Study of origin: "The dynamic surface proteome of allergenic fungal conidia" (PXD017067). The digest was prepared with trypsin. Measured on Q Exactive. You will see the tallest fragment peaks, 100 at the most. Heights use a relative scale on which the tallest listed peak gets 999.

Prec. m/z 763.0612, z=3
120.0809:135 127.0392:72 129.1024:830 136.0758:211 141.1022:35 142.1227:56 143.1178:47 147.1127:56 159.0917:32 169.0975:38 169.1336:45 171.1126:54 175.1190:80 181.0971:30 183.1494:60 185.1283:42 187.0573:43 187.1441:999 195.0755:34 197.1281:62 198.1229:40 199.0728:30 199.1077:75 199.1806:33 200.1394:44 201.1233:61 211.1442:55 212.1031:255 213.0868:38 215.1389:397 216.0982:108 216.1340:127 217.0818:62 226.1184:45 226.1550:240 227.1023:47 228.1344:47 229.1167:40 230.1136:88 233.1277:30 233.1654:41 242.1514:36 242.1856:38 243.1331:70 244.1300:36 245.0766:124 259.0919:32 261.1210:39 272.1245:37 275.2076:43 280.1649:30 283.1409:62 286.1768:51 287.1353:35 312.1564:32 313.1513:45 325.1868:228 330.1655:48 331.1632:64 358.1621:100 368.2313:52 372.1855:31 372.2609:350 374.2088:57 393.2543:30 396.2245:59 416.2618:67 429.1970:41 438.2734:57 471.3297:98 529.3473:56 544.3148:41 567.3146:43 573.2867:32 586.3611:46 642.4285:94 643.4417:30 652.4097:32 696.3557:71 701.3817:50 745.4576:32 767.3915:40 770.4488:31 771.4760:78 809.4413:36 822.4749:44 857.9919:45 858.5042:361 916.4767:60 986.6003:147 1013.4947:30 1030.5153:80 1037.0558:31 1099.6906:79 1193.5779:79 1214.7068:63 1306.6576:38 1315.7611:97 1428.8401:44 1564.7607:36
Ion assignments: y1+ (147.1127), y2+ (275.2076), y3+ (372.2609), y4+ (471.3297), y5+ (586.3611), y6+ (701.3817), y8+ (916.4767), y9+ (1030.5153), y10+ (1193.5779), y11+ (1306.6576), y13+ (1564.7607), b2+ (215.1389), b3+ (286.1768), y1-H2O+ (129.1024), y9-NH3+ (1013.4947), b2-H2O+ (197.1281), a2+ (187.1441), int(APN) (283.1409), int(DVP) (312.1564), int(PNL) (325.1868), int(IAPN) (396.2245), int(PNLL) (438.2734), int(PNLLE) (567.3146), int(PNLLEE) (696.3557), immonium Y (136.0758)
Match: TIAPNLLEELYNSQDDVPKK
Confidence in the match: probable
Mods: none
Formula: C101H163N25O35
Calculated mass: 2286.1743 Da
Precursor mass error: -5.5 ppm
Backbone bonds with an ion: 13 of 19
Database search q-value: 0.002
From protein: Transaldolase (AA0117_g5183, A0A177DIQ1)
Peptide ends: one end was not made by the enzyme
Order not fixed by the main ion series: T1-I2, P4-L7, S13-Q14